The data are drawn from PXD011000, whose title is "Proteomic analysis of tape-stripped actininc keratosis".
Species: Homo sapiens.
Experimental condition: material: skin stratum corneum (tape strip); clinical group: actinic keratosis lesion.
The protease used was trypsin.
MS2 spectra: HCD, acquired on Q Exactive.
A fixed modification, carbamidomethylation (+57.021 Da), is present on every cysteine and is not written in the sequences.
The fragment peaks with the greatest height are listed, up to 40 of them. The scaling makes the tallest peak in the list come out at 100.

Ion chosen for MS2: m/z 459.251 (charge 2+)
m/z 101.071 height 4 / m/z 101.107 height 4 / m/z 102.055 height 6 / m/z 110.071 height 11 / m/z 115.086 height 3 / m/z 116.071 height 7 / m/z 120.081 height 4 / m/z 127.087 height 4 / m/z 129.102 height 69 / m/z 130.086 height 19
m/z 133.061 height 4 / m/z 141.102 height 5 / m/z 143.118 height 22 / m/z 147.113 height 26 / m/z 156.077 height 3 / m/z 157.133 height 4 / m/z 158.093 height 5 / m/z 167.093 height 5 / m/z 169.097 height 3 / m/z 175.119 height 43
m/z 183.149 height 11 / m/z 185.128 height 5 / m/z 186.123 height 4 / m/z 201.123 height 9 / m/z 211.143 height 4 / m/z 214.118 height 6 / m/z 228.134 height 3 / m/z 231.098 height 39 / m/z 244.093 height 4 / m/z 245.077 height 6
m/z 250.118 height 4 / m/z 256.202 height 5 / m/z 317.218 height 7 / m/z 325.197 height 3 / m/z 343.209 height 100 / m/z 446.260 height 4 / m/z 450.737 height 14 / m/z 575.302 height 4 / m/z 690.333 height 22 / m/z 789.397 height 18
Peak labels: 129.102 [y(1)-H2O]; 147.113 [y(1)]; 690.333 [y(6)]; 130.086 [y(1)-NH3]; 789.397 [y(7)]; 450.737 [precursor-NH3 2+]; 317.218 [y(3)]; 102.055 [Imm-E]; 211.143 [b(2)-NH3]; 575.302 [y(5)]; 446.260 [y(4)]; 101.107 [a(1)]
Rank 1: KVDEEGLK
Posterior probability: 0.99
Other candidates: n/a
Intensity explained: 38% | Backbone bonds with an ion: 6 of 7 | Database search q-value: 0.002 | Measured neutral mass: 916.487 Da | Peptide ends: one end was not made by the enzyme